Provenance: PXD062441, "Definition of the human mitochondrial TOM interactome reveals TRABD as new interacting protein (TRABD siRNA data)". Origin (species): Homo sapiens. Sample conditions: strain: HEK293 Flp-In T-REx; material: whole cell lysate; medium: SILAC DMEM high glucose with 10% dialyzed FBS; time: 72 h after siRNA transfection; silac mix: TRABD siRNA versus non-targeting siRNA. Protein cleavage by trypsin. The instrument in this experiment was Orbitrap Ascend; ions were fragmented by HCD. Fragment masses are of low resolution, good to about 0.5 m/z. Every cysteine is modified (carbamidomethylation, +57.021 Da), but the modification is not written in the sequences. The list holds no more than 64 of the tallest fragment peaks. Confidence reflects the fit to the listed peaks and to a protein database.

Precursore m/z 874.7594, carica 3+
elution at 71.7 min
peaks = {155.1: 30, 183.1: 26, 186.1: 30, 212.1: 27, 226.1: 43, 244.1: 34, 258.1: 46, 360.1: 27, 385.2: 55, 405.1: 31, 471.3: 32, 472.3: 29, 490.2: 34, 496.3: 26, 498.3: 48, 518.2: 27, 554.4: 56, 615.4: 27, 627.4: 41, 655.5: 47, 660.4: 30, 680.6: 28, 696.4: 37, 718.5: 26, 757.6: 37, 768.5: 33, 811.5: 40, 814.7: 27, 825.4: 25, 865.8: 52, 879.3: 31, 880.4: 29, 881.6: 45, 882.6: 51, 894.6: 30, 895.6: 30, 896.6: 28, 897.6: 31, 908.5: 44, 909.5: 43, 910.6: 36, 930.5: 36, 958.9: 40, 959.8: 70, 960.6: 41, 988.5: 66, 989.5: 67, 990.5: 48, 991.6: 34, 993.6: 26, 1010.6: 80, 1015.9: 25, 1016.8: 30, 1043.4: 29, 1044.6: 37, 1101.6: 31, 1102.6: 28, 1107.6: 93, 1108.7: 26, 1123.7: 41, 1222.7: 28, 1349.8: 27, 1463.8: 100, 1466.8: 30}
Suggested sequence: FFQSFSDALIDEDPQAALEELTK(+8) (confident)
PTMs: a heavy SILAC label on K23
Chemical formula: C112[13C]6H176N24[15N]2O41
Precursor error: -2.5 ppm
Share of listed intensity explained: 30%
Bonds covered: 12 of 22
Measured neutral mass: 2621.256 Da
Order not shown by the fragments: F1-Q3, S4-A8, D11-E12, A17-L18, E20-T22
Assignments: 155.1 [y1], 212.1 [b3 2+], 498.3 [y4], 554.4 [y10 2+], 627.4 [y5], 811.5 [y7], 882.6 [y8], 897.6 [b16-H2O 2+], 930.5 [b8], 989.5 [b18-H2O 2+], 993.6 [y9-NH3], 1010.6 [y9], 1043.4 [b9], 1107.6 [y10], 1108.7 [y10 isotope], 1222.7 [y11], 1466.8 [y13]